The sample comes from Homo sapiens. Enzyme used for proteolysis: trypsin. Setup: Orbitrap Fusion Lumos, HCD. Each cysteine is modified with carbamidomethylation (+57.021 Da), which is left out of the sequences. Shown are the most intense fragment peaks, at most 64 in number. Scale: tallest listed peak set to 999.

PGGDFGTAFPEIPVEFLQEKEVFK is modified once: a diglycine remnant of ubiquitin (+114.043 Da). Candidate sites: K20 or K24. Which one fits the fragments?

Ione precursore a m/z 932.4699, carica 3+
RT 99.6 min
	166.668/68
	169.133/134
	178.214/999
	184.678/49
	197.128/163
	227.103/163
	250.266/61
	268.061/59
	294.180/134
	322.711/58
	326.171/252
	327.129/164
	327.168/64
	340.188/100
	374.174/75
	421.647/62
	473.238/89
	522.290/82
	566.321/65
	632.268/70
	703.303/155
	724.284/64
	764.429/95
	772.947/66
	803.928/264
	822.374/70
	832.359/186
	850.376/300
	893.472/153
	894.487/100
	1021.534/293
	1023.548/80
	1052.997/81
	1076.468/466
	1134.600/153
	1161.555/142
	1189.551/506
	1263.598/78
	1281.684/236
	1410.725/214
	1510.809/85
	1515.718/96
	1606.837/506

Checked against y3^2 at 197.128, y2 at 294.180 and y4 at 522.290: K20 fits, no fit for K24. Answer: K20 (PGGDFGTAFPEIPVEFLQEK(gg)EVFK).

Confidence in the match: 0.99
Explained peaks: y12 (1606.837) | b12 (1189.551) | b11 (1076.468) | b9 (850.376) | y7 (1021.534) | y12^2 (803.928) | internal PVE (326.171) | y9 (1281.684) | y10 (1410.725) | b9-18 (832.359) | b4 (327.129) | y3^2 (197.128) | internal PE (227.103) | b8 (703.303) | y6 (893.472) | y8 (1134.600) | a12 (1161.555) | y2 (294.180) | internal PEI (340.188) | y5 (764.429) | internal PVEF (473.238) | y4 (522.290) | internal FPE (374.174) | a9 (822.374) | b7 (632.268)